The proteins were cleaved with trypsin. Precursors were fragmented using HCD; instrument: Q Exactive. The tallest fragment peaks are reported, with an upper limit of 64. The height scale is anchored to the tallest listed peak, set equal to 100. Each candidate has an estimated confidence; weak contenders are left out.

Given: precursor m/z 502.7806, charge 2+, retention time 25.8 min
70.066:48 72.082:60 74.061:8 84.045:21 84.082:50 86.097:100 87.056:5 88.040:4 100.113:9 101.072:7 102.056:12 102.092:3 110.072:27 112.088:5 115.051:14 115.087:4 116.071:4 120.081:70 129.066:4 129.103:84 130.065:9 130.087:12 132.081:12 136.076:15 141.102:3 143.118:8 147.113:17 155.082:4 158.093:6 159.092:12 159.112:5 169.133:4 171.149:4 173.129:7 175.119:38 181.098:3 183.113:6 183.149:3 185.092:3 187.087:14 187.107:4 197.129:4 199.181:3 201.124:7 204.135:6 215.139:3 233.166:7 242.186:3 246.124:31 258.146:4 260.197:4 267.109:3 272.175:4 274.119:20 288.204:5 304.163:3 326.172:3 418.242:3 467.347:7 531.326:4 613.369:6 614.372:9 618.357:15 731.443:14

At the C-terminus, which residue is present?
Arginine (R).

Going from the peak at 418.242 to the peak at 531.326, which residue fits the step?
The difference is 113.084, which corresponds to leucine or isoleucine (L/I), residue mass 113.084.

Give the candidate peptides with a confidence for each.
* SWLSLKDR [99%]

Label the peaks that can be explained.
y1 175.119, y3 418.242, y4 531.326, y5 618.357, y6 731.443, b2 274.119, y1-NH3 158.093, a2 246.124, imm. K-NH3 84.082, imm. L/I 86.097, imm. D 88.040, imm. R-NH3 112.088, imm. W 159.092

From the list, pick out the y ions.
y1, y3, y4, y5 and y6.